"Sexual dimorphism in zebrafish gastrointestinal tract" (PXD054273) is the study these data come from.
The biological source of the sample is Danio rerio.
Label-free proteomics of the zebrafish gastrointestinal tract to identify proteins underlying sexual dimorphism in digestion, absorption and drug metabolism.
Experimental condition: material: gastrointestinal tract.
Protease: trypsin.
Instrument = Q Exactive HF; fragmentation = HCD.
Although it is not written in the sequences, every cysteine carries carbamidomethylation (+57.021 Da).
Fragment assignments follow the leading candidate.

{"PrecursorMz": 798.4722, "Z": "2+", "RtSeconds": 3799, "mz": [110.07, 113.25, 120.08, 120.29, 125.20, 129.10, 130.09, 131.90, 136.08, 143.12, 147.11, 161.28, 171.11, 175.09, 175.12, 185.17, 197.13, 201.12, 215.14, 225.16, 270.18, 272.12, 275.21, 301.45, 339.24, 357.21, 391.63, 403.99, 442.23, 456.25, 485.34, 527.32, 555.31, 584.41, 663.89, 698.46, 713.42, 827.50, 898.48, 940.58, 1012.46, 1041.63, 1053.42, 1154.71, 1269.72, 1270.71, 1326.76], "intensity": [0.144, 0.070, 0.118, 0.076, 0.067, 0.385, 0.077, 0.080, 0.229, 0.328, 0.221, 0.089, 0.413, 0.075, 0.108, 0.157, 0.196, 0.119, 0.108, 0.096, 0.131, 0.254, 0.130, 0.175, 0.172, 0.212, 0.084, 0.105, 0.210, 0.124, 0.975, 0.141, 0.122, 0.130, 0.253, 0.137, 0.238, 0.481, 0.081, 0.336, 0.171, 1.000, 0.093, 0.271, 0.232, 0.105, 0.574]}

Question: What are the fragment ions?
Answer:
147.11,y1+
275.21,y2+
485.34,y4+
584.41,y5+
698.46,y6+
827.50,y7+
940.58,y8+
1041.63,y9+
1154.71,y10+
1326.76,y12+
663.89,y12++
713.42,y13++
171.11,b2+
270.18,b3+
442.23,b5+
555.31,b6+
898.48,b9+
129.10,y1-H2O+
130.09,y1-NH3+
143.12,a2+
527.32,a6+
197.13,int(VP)
215.14,int(IT)
272.12,int(VGD)
339.24,int(PLK)
456.25,int(LENV)

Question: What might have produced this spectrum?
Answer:
1) GLVGDITLENVPLKK (very high)

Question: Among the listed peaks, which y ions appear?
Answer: y1, y2, y4, y5, y6, y7, y8, y9, y10, y12 and y13.

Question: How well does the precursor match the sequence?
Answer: The calculated value is m/z 798.4720, and the resulting error is +0.3 ppm.